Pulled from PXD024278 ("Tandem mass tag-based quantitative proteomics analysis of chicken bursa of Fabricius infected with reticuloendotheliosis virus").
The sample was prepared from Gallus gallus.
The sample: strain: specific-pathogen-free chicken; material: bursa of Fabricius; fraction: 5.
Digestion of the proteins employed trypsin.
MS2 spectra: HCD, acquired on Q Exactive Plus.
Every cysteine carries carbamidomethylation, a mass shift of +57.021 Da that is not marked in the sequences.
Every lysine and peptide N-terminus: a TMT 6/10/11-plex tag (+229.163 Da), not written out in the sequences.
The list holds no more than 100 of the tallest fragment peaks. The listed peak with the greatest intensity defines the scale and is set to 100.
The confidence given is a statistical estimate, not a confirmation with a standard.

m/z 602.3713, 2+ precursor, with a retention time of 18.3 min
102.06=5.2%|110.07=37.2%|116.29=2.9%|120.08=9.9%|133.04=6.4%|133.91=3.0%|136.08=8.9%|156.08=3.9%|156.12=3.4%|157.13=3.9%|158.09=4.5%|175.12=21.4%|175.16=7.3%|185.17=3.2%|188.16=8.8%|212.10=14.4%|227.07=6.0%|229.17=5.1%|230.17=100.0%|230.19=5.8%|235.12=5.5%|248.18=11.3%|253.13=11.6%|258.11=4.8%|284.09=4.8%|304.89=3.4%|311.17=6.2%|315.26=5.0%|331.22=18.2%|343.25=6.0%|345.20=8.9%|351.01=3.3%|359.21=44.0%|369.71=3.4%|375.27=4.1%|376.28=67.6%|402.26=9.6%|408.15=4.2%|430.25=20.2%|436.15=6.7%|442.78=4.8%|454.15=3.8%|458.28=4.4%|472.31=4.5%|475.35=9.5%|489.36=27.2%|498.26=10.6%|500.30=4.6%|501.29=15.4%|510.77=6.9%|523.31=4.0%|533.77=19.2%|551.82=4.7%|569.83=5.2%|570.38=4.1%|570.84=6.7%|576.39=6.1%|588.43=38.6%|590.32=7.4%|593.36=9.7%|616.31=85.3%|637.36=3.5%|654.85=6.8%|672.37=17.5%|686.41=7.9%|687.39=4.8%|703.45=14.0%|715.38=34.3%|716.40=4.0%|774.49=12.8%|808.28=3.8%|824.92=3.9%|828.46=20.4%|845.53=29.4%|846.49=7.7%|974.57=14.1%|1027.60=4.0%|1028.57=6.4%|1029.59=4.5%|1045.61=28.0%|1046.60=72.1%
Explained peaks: immonium E (102.06), tag ion (230.17), int AAD (258.11), a1 (331.22), b1 (359.21), y1 (376.28), a2 (402.26), b2 (430.25), y2 (489.36), b3 (501.29), y3 (588.43), prec-H2O 2+ (593.36), b4 (616.31), a5 (687.39), y4 (703.45), b5 (715.38), y5 (774.49), b6 (828.46), y6 (845.53)
Suggested sequence: EAADVLK, probability 99%
Chemical formula: C48[13C]8H96N10[15N]2O16
Monoisotopic mass: 1202.7276 Da
Mass error: +0.3 ppm
Explained intensity: 51%
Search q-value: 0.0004
Measured neutral mass: 1202.728 Da